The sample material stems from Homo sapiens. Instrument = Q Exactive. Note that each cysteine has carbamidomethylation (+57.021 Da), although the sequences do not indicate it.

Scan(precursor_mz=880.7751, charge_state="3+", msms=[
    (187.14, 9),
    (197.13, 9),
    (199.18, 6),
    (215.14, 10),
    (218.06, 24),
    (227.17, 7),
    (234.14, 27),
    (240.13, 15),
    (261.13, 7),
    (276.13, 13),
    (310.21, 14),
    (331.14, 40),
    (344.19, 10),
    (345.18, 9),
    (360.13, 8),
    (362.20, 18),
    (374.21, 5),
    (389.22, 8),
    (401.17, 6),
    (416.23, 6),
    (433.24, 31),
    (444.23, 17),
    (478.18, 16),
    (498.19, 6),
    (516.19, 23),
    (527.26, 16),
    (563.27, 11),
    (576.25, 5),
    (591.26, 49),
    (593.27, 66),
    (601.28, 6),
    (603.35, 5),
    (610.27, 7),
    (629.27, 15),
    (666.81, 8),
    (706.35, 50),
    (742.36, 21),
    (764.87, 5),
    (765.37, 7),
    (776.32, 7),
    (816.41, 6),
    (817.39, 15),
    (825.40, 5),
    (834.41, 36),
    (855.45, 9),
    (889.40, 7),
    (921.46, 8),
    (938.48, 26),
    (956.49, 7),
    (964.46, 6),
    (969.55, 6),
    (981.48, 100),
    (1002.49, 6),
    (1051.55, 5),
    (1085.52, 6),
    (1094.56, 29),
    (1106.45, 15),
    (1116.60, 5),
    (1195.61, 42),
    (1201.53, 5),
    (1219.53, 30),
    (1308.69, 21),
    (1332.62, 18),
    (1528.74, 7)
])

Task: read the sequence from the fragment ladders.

Neutral precursor mass: 2639.303 Da, from m/z 880.7751 at charge 3+.

We read the y series from the C-terminus, starting from water plus a proton (19.018):
y2 234.14: +215.12 = possibly K + S
y3 362.20: +128.06 = Q
y4 433.24: +71.04 = A
y5 593.27: +160.03 = C(+57.02)
y6 706.35: +113.08 = L/I
y7 834.41: +128.06 = Q
y8 981.48: +147.07 = F
y9 1094.56: +113.08 = L/I
y10 1195.61: +101.05 = T
y11 1308.69: +113.08 = L/I
Delta mass, final y ion to intact peptide (MH+): 1331.62 = a stretch of undetermined residues

We read the b series from the N-terminus, starting from a proton (1.007):
b2 218.06: +217.05 = possibly C(+57.02) + G
b3 331.14: +113.08 = L/I
b4 444.23: +113.09 = L/I
b5 591.26: +147.03 = M(+15.99)
b 1106.45: +515.19 = a stretch of undetermined residues
b 1219.53: +113.08 = L/I
b 1332.62: +113.09 = L/I

Result: [217.05]LLM[Oxidation][515.19]LLLTLFQLCAQ[215.12], incomplete where a mass is shown. Mass does not tell L from I, so L stands for either.

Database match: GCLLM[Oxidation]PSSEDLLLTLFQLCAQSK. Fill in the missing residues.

The gap of 217.05 is GC[Carbamidomethyl], calculated 217.052.
The gap of 515.19 is PSSED, calculated 515.186.
The gap of 215.12 is SK, calculated 215.127.
Calculated mass 2639.301 Da; observed 2639.303 Da.

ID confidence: 99%
Assignments: y8 (981.48), y5 (593.27), y6 (706.35), b5 (591.26), y10 (1195.61), b3 (331.14), y7 (834.41), y4 (433.24), b11 (1219.53), y9 (1094.56), y2 (234.14), b2 (218.06), PSSED internal (516.19), y11 (1308.69), y3 (362.20), b12 (1332.62), b4 (444.23), b5-CH4SO (527.26), y7-NH3 (817.39), PSSEDL internal (629.27), b10 (1106.45), FQ internal (276.13), a5 (563.27), LT internal (215.14), y3-H2O (344.19), y3-NH3 (345.18), LT-CO internal (187.14), LT-H2O internal (197.13), LFQ internal (389.22), CAQ internal (360.13), LL internal (227.17), LM[Oxidation] internal (261.13), b14-H2O (1528.74), y7-H2O (816.41), LL-CO internal (199.18), a4 (416.23), PSSE internal (401.17), b11-H2O (1201.53), LLM[Oxidation] internal (374.21), y5-NH3 (576.25)